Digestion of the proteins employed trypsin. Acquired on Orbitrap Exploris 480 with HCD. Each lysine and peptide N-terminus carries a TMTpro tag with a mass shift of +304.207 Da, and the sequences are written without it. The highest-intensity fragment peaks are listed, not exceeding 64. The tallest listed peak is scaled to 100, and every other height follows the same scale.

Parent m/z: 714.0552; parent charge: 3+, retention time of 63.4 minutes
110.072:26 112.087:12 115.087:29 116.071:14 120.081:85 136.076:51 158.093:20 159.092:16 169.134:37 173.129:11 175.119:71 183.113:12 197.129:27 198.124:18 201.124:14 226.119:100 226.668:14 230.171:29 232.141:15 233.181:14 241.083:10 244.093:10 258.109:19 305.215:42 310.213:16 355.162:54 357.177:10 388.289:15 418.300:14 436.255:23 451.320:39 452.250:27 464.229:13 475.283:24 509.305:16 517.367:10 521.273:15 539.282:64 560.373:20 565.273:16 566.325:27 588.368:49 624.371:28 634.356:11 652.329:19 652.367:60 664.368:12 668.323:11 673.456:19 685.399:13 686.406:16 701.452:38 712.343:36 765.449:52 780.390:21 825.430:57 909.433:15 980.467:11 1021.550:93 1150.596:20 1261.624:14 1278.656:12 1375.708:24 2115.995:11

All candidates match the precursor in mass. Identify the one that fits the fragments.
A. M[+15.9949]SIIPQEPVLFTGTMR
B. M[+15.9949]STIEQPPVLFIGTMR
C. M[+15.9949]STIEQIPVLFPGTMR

A (M[+15.9949]SIIPQEPVLFTGTMR).

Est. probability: 0.99
Peak annotations:
y1	175.119
y4	464.229
y5	565.273
y6	712.343
y7	825.430
y9	1021.550
y10	1150.596
y11	1278.656
y12	1375.708
b1	452.250
b2	539.282
b3	652.367
b4	765.449
y1-NH3	158.093
y11-NH3	1261.624
b2-CH4SO	475.283
b2-H2O	521.273
b3-CH4SO	588.368
b3-H2O	634.356
b4-CH4SO	701.452
a3	624.371
internal-PV-CO	169.134
internal-SI-CO	173.129
internal-SI-H2O	183.113
internal-PV	197.129
internal-PQ-CO	198.124
internal-SI	201.124
internal-PQ	226.119
internal-QE	258.109
internal-PVL	310.213
internal-PQE	355.162
internal-PQEPVL	664.368
imm(R-NH3)	112.087
imm(F)	120.081
whole tag	305.215